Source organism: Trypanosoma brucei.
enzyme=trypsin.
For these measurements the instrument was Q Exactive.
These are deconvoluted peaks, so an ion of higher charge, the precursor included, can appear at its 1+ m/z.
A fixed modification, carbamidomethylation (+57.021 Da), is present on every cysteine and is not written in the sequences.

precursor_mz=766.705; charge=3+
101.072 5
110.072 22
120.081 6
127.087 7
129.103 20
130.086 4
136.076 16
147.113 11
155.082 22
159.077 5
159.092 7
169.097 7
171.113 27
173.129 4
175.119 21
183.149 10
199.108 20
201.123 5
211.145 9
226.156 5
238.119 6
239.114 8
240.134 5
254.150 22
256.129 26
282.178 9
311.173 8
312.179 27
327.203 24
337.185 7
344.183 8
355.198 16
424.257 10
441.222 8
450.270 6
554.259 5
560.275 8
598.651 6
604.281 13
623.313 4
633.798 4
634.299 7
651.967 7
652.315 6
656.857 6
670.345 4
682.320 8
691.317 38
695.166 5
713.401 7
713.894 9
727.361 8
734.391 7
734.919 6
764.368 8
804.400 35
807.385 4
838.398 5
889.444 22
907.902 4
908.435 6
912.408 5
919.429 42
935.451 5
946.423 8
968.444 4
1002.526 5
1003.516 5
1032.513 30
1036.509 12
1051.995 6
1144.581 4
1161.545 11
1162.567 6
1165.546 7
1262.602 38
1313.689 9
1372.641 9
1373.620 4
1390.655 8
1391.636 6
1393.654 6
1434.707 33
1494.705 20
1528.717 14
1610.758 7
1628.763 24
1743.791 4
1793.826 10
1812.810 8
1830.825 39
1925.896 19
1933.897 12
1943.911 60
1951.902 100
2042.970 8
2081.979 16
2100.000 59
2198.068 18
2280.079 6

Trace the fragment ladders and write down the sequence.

For the precursor at m/z 766.705 in charge state 3+, the neutral mass is 2297.093 Da.

y fragments, read from the C-terminus, starting with one water and one proton (19.018):
y1 175.119: +156.101 = R
y2 312.179: +137.060 = H
y3 441.222: +129.043 = E
y4 604.281: +163.059 = Y
y5 691.317: +87.036 = S
y6 804.400: +113.083 = L/I
y7 919.429: +115.029 = D
y8 1032.513: +113.084 = L/I
y9 1161.545: +129.032 = E
y10 1262.602: +101.057 = T
y11 1390.655: +128.053 = Q
y13 1628.763: +238.108 = a gap consistent with H + T
y14 1743.791: +115.028 = D
y15 1830.825: +87.034 = S
y16 1943.911: +113.086 = L/I
y17 2042.970: +99.059 = V
y18 2100.000: +57.030 = G
MH+ - last y ion: 198.10 = a gap consistent with P + T

Stepping through the b ions from the N-terminus, beginning from a proton (1.007):
b2 199.108: +198.101 = a gap consistent with P + T
b3 256.129: +57.021 = G
b4 355.198: +99.069 = V
b ion 670.345: +315.147 = an unread stretch
b ion 908.435: +238.090 = a gap consistent with H + T
b ion 1036.509: +128.074 = Q
b ion 1494.705: +458.196 = an unread stretch

The steps fix [198.101 Da]GVLSD[238.090 Da]QTELDLSYEHR, where a mass stands for residues that they leave open. Any L could be I.

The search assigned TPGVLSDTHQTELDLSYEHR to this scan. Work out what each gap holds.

TP accounts for the 198.101 gap (calc. 198.100).
TH accounts for the 238.090 gap (calc. 238.107).
Calculated mass 2297.092 Da; observed 2297.093 Da.

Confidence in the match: 0.99
Annotated peaks: 1943.911 [y16], 2100.000 [y18], 919.429 [y7], 1830.825 [y15], 691.317 [y5], 1262.602 [y10], 804.400 [y6], 1032.513 [y8], 171.113 [a2], 312.179 [y2], 256.129 [b3], 1628.763 [y13], 327.203 [a4], 155.082 [int. PG], 254.150 [int. PGV], 110.072 [immonium H], 175.119 [y1], 199.108 [b2], 1494.705 [b14], 1925.896 [y16-H2O], 2081.979 [y18-H2O], 136.076 [immonium Y], 355.198 [b4], 604.281 [y4], 1036.509 [b10], 1161.545 [y9], 1372.641 [y11-H2O], 1390.655 [y11], 344.183 [int. TEL], 239.114 [int. TH], 560.275 [b11-H2O++], 1812.810 [y15-H2O], 2042.970 [y17], 764.368 [y12++], 441.222 [y3], 337.185 [b4-H2O], 1610.758 [y13-H2O], 127.087 [int. PG-CO], 908.435 [b9], 450.270 [b5-H2O], 238.119 [b3-H2O], 101.072 [immonium Q], 201.123 [int. LS], 633.798 [b12++], 1373.620 [y11-NH3], 173.129 [int. LS-CO], 1743.791 [y14], 670.345 [b7]